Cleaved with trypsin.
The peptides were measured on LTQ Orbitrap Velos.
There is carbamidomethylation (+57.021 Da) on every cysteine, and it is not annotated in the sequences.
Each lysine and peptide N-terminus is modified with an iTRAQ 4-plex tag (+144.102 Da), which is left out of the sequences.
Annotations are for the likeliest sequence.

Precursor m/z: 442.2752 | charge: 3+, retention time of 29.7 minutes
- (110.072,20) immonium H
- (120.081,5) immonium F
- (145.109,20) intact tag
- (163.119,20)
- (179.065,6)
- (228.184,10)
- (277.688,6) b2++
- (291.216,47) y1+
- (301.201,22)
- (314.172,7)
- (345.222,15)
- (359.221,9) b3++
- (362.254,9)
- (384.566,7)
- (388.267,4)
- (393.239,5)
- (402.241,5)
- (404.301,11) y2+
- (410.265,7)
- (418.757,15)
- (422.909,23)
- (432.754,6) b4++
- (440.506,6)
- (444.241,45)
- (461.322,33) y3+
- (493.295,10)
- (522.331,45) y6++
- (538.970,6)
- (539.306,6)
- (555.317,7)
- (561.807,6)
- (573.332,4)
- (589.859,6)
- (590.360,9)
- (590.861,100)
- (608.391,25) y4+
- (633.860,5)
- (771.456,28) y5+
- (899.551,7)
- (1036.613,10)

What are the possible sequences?
HKYFGLK [near certain]

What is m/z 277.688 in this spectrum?
Ion: b2++. m/z: 277.688. Corresponds to the first 2 residues (HK), charge 2+.

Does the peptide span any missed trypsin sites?
Yes, 1: after K2.

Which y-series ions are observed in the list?
y1, y2, y3, y4, y5 and y6.

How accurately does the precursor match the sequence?
Using the theoretical m/z of 442.2749, one obtains an error of +0.7 ppm.